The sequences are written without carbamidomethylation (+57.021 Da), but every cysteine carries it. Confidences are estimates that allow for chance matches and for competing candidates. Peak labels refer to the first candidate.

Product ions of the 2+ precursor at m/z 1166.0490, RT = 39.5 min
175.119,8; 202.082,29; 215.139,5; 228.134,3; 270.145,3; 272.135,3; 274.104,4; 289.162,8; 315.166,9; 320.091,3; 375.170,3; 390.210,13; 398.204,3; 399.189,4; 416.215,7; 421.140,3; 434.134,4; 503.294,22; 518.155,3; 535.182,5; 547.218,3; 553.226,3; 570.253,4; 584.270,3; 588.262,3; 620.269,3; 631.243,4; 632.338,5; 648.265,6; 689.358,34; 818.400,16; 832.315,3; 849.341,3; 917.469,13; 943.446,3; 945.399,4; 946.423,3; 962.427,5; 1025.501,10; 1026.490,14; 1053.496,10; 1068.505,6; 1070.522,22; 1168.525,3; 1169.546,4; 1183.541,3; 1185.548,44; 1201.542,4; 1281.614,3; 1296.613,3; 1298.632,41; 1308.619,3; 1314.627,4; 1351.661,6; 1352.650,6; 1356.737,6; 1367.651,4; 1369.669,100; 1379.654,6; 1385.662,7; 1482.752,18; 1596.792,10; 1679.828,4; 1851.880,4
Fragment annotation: 1369.669 y12, 1185.548 y10, 1298.632 y11, 689.358 y6, 202.082 b2, 503.294 y4, 1070.522 y9, 1482.752 y13, 818.400 y7, 390.210 y3, 917.469 y8, 1596.792 y14, 1053.496 y9-17, 315.166 b3, 175.119 y1, 289.162 y2, 416.215 b4, 1352.650 y12-17, 1351.661 y12-18, 962.427 b9, 215.139 internal IT, 632.338 y5, 1851.880 y17-64, 274.104 internal TGD, 1679.828 y15-64, 434.134 internal GDM(ox)N, 570.253 b6-18, 945.399 b9-17, 399.189 b4-17, 421.140 internal TGDM(ox), 228.134 internal NI, 588.262 b6, 375.170 internal M(ox)NI, 398.204 b4-18, 1168.525 y10-17, 584.270 y10-18^2, 849.341 b8, 832.315 b8-17, 320.091 internal GDM(ox), 1281.614 y11-17, 272.135 y2-17
What it could be:
- SNITGDM(ox)NIAIDH(ox)VEGELTNR (prob. 0.90)
Modifications: oxidation on M7 and oxidation on H13; Molecular formula: C94H155N29O38S; Precursor mass error: +1.1 ppm; Intensity explained: 82%; Bond coverage: 18 of 20; Protein match: T9SS type A sorting domain-containing protein (Fjoh_3108, A5FF99); Organism: Flavobacterium johnsoniae; Precursor neutral mass: 2330.083 Da; Order not fixed by the main ion series: S1-N2, G5-D6

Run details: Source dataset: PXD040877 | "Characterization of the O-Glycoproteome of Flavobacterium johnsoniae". The sample comes from Flavobacterium johnsoniae UW101. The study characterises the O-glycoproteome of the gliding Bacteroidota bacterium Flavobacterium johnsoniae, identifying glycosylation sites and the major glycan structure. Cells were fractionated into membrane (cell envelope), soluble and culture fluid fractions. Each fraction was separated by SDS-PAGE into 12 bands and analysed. Enzymatic digestion was performed using trypsin. Mass spectrometer: Orbitrap Fusion Lumos.